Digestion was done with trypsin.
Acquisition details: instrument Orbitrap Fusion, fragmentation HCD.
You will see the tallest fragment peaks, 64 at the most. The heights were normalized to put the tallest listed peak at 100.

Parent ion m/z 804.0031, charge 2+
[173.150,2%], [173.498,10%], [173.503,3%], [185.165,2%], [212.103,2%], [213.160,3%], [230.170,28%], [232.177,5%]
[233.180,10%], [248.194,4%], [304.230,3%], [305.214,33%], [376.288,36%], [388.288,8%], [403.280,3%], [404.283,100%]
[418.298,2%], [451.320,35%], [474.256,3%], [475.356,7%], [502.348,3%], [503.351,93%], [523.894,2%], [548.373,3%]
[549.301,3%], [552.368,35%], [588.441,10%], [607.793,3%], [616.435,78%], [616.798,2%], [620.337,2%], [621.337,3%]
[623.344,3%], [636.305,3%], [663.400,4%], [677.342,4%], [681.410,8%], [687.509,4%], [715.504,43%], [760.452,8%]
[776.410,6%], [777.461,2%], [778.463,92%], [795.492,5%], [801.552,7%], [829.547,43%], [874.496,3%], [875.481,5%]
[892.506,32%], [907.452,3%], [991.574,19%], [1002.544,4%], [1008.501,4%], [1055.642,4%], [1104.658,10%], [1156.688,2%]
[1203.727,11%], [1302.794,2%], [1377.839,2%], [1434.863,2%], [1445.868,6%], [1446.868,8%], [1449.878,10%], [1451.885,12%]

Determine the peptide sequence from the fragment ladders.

The 2+ precursor ion, m/z 804.0031, has neutral mass 1605.992 Da.

Stepping through the y ions from the C-terminus, beginning from water plus a proton (19.018):
y1 451.320: +432.302 = K(+304.21)
y2 552.368: +101.048 = T
y3 681.410: +129.042 = E
y4 778.463: +97.053 = P
y5 892.506: +114.043 = N
y6 991.574: +99.068 = V
y7 1104.658: +113.084 = L/I
y8 1203.727: +99.069 = V
Gap between the last y ion and the whole peptide (MH+): 403.27 = V with the terminal +304.21

b ions read from the N-terminal end; the starting point is a proton (1.007):
b1 404.283: +403.276 = V with the terminal +304.21
b2 503.351: +99.068 = V
b3 616.435: +113.084 = L/I
b4 715.504: +99.069 = V
b5 829.547: +114.043 = N
b7 1055.642: +226.095 = perhaps E + P (order unknown)
b8 1156.688: +101.046 = T
Step from the last b ion to MH+ less water: 432.30 = K(+304.21)

It matches [TMTpro]-VVIVNPETK[TMTpro], which is 1605.995 Da by calculation. The masses do not tell L from I, so that choice is not read from the ladders.

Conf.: 0.99
Ion assignments:
- internal VI-CO, 185.165
- internal NP, 212.103
- internal VI, 213.160
- tag ion, 305.214
- a1, 376.288
- b1, 404.283
- y1, 451.320
- a2, 475.356
- b2, 503.351
- y2, 552.368
- a3, 588.441
- b3, 616.435
- y3-H2O, 663.400
- y3, 681.410
- a4, 687.509
- b4, 715.504
- y4-H2O, 760.452
- y4, 778.463
- parent-NH3^2, 795.492
- a5, 801.552
- b5, 829.547
- y5-H2O, 874.496
- y5-NH3, 875.481
- y5, 892.506
- y6, 991.574
- b7, 1055.642
- y7, 1104.658
- b8, 1156.688
- y8, 1203.727